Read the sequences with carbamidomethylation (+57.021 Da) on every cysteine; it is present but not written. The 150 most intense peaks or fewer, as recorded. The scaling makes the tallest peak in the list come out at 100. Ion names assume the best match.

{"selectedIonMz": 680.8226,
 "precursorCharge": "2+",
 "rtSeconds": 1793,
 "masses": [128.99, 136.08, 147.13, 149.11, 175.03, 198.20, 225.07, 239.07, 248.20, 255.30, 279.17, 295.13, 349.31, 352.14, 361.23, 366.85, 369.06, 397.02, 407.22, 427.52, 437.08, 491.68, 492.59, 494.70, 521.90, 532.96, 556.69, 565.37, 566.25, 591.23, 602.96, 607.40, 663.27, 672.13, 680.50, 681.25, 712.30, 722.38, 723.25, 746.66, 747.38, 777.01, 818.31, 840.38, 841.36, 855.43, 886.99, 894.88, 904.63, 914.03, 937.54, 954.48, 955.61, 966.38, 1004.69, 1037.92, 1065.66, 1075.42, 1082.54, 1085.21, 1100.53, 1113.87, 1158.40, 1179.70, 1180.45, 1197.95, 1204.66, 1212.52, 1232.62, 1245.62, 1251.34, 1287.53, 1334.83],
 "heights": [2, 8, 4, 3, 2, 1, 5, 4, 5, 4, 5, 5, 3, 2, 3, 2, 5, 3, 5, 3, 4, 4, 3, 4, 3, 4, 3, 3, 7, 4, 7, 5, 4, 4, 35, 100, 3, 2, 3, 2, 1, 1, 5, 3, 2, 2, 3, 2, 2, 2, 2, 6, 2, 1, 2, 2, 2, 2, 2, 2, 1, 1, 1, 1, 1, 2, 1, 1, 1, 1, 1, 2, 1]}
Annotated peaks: y1 (147.13); y2 (248.20); b2 (279.17); y3 (361.23); b3 (407.22); precursor-H2O++ (672.13); y6 (712.30); y7 (840.38); y8-NH3 (937.54); y8 (954.48); y8 isotope (955.61); y9 (1082.54)
Sequence: YDQNQSTYITK
Confidence: 99%
Other possibilities: -
Calculated mass: 1359.6307 Da; Share of listed intensity explained: 13%; Bonds covered: 7 of 10; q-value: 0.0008; Protein: Poly(A)-specific ribonuclease PARN (parn, Q7ZU92); Taxon: Danio rerio; Measured neutral mass: 1359.631 Da

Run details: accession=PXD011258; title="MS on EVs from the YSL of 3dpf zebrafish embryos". The sample analysed here came from Danio rerio. The sample: material: extracellular vesicles. Digestion was done with trypsin. Which instrument and fragmentation? LTQ Orbitrap and HCD. The fragment scans are low resolution (about ±0.5 m/z).